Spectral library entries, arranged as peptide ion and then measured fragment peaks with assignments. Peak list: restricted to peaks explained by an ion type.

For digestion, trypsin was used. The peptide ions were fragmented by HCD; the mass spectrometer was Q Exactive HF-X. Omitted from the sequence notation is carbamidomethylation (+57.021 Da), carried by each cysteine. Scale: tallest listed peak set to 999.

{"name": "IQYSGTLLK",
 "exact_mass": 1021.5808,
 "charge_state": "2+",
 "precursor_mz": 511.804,
 "productMz": [781.456, 242.153, 225.127, 892.490, 446.256, 129.104, 147.115, 136.078, 260.201, 909.518, 130.088, 531.359, 373.286, 101.073, 359.196],
 "intensity": [999, 491, 254, 239, 238, 218, 195, 164, 148, 147, 109, 101, 89, 69, 56],
 "ion": ["y7", "b2", "b2-NH3", "y8-NH3", "y8-H2O^2", "y1-H2O", "y1", "immonium Y", "y2", "y8", "y1-NH3", "y5", "y3", "immonium Q", "int(SGTL)"]}
Probability: 98%

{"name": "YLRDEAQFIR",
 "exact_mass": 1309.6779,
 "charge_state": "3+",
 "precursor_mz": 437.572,
 "productMz": [136.078, 435.278, 120.083, 175.121, 563.337, 574.323, 677.333, 565.811, 546.311, 339.171, 748.370, 517.781, 288.207, 249.163, 102.057, 509.266, 101.073, 649.337],
 "intensity": [999, 704, 595, 561, 355, 325, 309, 301, 283, 250, 237, 233, 216, 189, 189, 184, 130, 104],
 "ion": ["immonium Y", "y3", "immonium F", "y1", "y4", "y9^2", "b5", "y9-NH3^2", "y4-NH3", "b5^2", "b6", "y8^2", "y2", "a2", "immonium E", "y8-NH3^2", "immonium Q", "a5"]}
Probability: 99%